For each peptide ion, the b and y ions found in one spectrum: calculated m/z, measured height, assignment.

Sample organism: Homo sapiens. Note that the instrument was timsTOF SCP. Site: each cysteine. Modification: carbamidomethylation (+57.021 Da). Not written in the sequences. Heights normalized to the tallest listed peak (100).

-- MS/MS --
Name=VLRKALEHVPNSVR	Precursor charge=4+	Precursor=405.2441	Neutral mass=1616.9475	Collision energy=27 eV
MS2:
mz: 274.19, int: 37 <y2>
mz: 361.22, int: 70 <y3>
mz: 369.26, int: 38 <b3>
mz: 405.76, int: 24 <b7 2+>
mz: 474.29, int: 100 <b8 2+>
mz: 475.26, int: 42 <y4>
mz: 497.36, int: 12 <b4>
mz: 523.83, int: 30 <b9 2+>
mz: 525.79, int: 45 <y9 2+>
mz: 568.39, int: 28 <b5>
mz: 572.32, int: 86 <y5>
mz: 625.35, int: 18 <y11 2+>
mz: 671.38, int: 10 <y6>
mz: 681.48, int: 25 <b6>
mz: 810.52, int: 29 <b7>
mz: 947.58, int: 11 <b8>

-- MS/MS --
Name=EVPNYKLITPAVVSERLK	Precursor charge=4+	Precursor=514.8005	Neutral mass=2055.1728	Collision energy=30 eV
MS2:
mz: 229.12, int: 63 <b2>
mz: 260.20, int: 45 <y2>
mz: 545.34, int: 70 <y4>
mz: 632.37, int: 44 <y5>
mz: 731.44, int: 100 <y6>
mz: 830.51, int: 70 <y7>
mz: 998.60, int: 44 <y9>

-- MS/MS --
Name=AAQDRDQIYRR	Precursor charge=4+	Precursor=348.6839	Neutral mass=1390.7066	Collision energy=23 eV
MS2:
mz: 368.22, int: 100 <y5 2+>
mz: 425.73, int: 56 <y6 2+>
mz: 494.28, int: 34 <y3>
mz: 609.30, int: 48 <b10 2+>
mz: 735.43, int: 29 <y5>
mz: 850.45, int: 15 <y6>

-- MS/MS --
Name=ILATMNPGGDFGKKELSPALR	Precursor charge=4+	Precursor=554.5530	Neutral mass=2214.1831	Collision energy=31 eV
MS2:
mz: 272.17, int: 27 <y5 2+>
mz: 298.21, int: 3 <b3>
mz: 399.26, int: 17 <b4>
mz: 456.29, int: 22 <y4>
mz: 521.32, int: 19 <y9 2+>
mz: 530.30, int: 24 <b5>
mz: 543.32, int: 18 <y5>
mz: 549.84, int: 24 <y10 2+>
mz: 623.37, int: 16 <y11 2+>
mz: 644.34, int: 9 <b6>
mz: 656.41, int: 47 <y6>
mz: 680.88, int: 37 <y12 2+>
mz: 709.39, int: 22 <y13 2+>
mz: 737.90, int: 26 <y14 2+>
mz: 785.45, int: 27 <y7>
mz: 786.43, int: 100 <y15 2+>
mz: 843.45, int: 28 <y16 2+>
mz: 913.55, int: 16 <y8>
mz: 959.50, int: 13 <y18 2+>
mz: 1041.64, int: 21 <y9>
mz: 1098.66, int: 15 <y10>

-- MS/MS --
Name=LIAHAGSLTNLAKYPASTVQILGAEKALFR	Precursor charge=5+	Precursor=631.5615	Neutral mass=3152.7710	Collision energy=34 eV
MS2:
mz: 322.19, int: 49 <y2>
mz: 435.27, int: 52 <y3>
mz: 446.26, int: 63 <y8 2+>
mz: 489.77, int: 36 <b10 2+>
mz: 502.80, int: 42 <y9 2+>
mz: 506.31, int: 33 <y4>
mz: 559.34, int: 38 <y10 2+>
mz: 563.33, int: 64 <b6>
mz: 623.37, int: 100 <y11 2+>
mz: 634.40, int: 42 <y5>
mz: 645.88, int: 86 <b13 2+>
mz: 650.36, int: 80 <b7>
mz: 672.90, int: 60 <y12 2+>
mz: 727.41, int: 62 <b14 2+>
mz: 763.45, int: 48 <y6>
mz: 766.94, int: 50 <y14 2+>
mz: 834.48, int: 47 <y7>
mz: 864.49, int: 72 <b9>
mz: 891.50, int: 71 <y8>
mz: 978.54, int: 44 <b10>
mz: 1004.59, int: 56 <y9>
mz: 1091.62, int: 13 <b11>
mz: 1117.67, int: 30 <y10>
mz: 1162.66, int: 10 <b12>
mz: 1290.75, int: 23 <b13>

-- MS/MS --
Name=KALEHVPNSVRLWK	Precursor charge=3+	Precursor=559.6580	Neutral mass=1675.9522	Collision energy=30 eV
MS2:
mz: 290.17, int: 33 <b5 2+>
mz: 313.22, int: 14 <b3>
mz: 333.19, int: 19 <y2>
mz: 339.70, int: 38 <b6 2+>
mz: 442.27, int: 27 <b4>
mz: 445.25, int: 28 <b8 2+>
mz: 451.76, int: 20 <y7 2+>
mz: 500.29, int: 77 <y8 2+>
mz: 538.30, int: 30 <b10 2+>
mz: 549.82, int: 34 <y9 2+>
mz: 579.32, int: 100 <b5>
mz: 602.38, int: 25 <y4>
mz: 618.35, int: 26 <y10 2+>
mz: 672.89, int: 10 <b12 2+>
mz: 678.39, int: 37 <b6>
mz: 682.88, int: 25 <y11 2+>
mz: 701.45, int: 18 <y5>
mz: 739.42, int: 29 <y12 2+>
mz: 765.93, int: 16 <b13 2+>
mz: 774.94, int: 38 <y13 2+>
mz: 775.45, int: 28 <b7>
mz: 788.48, int: 22 <y6>
mz: 902.52, int: 4 <y7>
mz: 999.57, int: 31 <y8>
mz: 1098.64, int: 12 <y9>
mz: 1235.70, int: 7 <y10>

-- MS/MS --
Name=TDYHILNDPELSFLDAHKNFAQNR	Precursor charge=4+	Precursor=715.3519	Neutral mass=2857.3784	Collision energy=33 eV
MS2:
mz: 517.20, int: 41 <b4>
mz: 599.77, int: 100 <b10 2+>
mz: 630.29, int: 13 <b5>
mz: 635.33, int: 31 <y5>
mz: 730.87, int: 74 <y12 2+>
mz: 743.37, int: 47 <b6>
mz: 774.39, int: 94 <y13 2+>
mz: 830.93, int: 13 <y14 2+>
mz: 857.42, int: 45 <b7>
mz: 877.46, int: 40 <y7>

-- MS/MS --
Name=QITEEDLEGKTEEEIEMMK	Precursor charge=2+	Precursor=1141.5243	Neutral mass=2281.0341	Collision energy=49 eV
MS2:
mz: 278.15, int: 45 <y2>
mz: 409.19, int: 100 <y3>
mz: 472.24, int: 30 <b4>
mz: 538.24, int: 58 <y4>
mz: 601.28, int: 60 <b5>
mz: 651.32, int: 43 <y5>
mz: 716.31, int: 40 <b6>
mz: 780.36, int: 38 <y6>
mz: 829.39, int: 61 <b7>
mz: 958.44, int: 56 <b8>
mz: 1143.55, int: 73 <b10>

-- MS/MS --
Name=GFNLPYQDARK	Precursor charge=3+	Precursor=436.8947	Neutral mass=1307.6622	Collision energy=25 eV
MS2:
mz: 205.10, int: 65 <b2>
mz: 303.21, int: 100 <y2>
mz: 319.14, int: 31 <b3>
mz: 374.25, int: 100 <y3>
mz: 439.23, int: 86 <y7 2+>
mz: 489.28, int: 91 <y4>
mz: 552.79, int: 82 <y9 2+>
mz: 617.34, int: 51 <y5>
mz: 780.40, int: 64 <y6>
mz: 877.45, int: 36 <y7>

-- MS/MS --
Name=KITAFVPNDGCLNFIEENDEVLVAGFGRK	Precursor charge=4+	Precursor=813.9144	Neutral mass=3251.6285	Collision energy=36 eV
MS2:
mz: 282.67, int: 24 <y5 2+>
mz: 318.18, int: 11 <y6 2+>
mz: 343.23, int: 29 <b3>
mz: 360.24, int: 14 <y3>
mz: 414.27, int: 15 <b4>
mz: 424.26, int: 20 <y8 2+>
mz: 436.26, int: 19 <b8 2+>
mz: 493.77, int: 20 <b9 2+>
mz: 522.28, int: 15 <b10 2+>
mz: 561.34, int: 33 <b5>
mz: 564.33, int: 27 <y5>
mz: 595.83, int: 21 <y11 2+>
mz: 602.29, int: 13 <b11 2+>
mz: 635.36, int: 50 <y6>
mz: 652.85, int: 33 <y12 2+>
mz: 658.84, int: 15 <b12 2+>
mz: 660.41, int: 100 <b6>
mz: 715.86, int: 23 <b13 2+>
mz: 717.37, int: 13 <y13 2+>
mz: 734.43, int: 28 <y7>
mz: 781.89, int: 55 <y14 2+>
mz: 789.39, int: 13 <b14 2+>
mz: 838.44, int: 49 <y15 2+>
mz: 845.93, int: 14 <b15 2+>
mz: 847.51, int: 16 <y8>
mz: 871.50, int: 18 <b8>
mz: 911.97, int: 12 <y16 2+>
mz: 946.58, int: 12 <y9>
mz: 968.99, int: 14 <y17 2+>
mz: 974.98, int: 12 <b17 2+>
mz: 986.53, int: 27 <b9>
mz: 1025.53, int: 14 <y18 2+>
mz: 1043.55, int: 5 <b10>
mz: 1075.63, int: 13 <y10>
mz: 1089.51, int: 8 <b19 2+>
mz: 1134.06, int: 6 <y20 2+>
mz: 1154.03, int: 26 <b20 2+>
mz: 1190.65, int: 5 <y11>
mz: 1203.57, int: 18 <b21 2+>
mz: 1203.58, int: 12 <b11>
mz: 1304.70, int: 2 <y12>
mz: 1316.67, int: 2 <b12>
mz: 1430.71, int: 9 <b13>
mz: 1562.78, int: 2 <y14>

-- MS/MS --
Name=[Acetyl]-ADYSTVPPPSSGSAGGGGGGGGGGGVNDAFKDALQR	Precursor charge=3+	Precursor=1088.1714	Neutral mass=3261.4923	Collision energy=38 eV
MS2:
mz: 392.15, int: 70 <b3>
mz: 479.18, int: 62 <b4>
mz: 487.30, int: 12 <y4>
mz: 580.22, int: 48 <b5>
mz: 589.30, int: 94 <y10 2+>
mz: 602.33, int: 58 <y5>
mz: 679.29, int: 58 <b6>
mz: 776.35, int: 64 <b7>
mz: 895.43, int: 66 <y20 2+>
mz: 948.53, int: 70 <y8>
mz: 1063.55, int: 100 <y9>
mz: 1292.61, int: 73 <y30 2+>